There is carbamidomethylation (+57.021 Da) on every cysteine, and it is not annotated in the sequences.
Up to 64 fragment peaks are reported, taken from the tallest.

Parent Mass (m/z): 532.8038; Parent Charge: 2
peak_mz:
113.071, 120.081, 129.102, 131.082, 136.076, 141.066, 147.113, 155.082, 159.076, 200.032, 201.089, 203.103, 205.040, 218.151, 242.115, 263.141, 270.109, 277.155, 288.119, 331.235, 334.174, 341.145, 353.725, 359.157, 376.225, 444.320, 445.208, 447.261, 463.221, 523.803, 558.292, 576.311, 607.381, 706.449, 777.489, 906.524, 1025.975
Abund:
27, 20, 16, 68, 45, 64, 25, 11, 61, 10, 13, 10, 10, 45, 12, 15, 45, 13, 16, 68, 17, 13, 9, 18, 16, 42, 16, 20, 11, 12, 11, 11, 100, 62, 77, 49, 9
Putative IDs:
#1 GTEAVYLLAK (prob. 0.99)
PTMs: none
Formula: C49H81N11O15
Monoisotopic mass: 1063.5914 Da
Explained intensity: 86%
Neutral mass: 1063.593 Da
Stretches of unproven order: G1-T2
Peak assignments:
607.38	y5
777.49	y7
131.08	a2
331.24	y3
141.07	b2-H2O
706.45	y6
159.08	b2
906.52	y8
270.11	b3-H2O
218.15	y2
136.08	Y immonium
444.32	y4
147.11	y1
447.26	internal AVYL
359.16	b4
334.17	internal AVY
288.12	b3
129.10	y1-H2O
376.23	internal VYL
263.14	internal VY
277.16	internal YL
341.15	b4-H2O
201.09	internal EA
523.80	parent-H2O++
463.22	internal EAVY
353.73	y6++

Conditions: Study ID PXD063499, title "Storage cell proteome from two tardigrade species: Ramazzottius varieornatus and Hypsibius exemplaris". The study covers Ramazzottius varieornatus and Hypsibius exemplaris. Conditions of this sample: material: storage cells; treatment: starved 48 h. Protease for the digest: trypsin. Spectra from Orbitrap Exploris 480, fragmentation method HCD.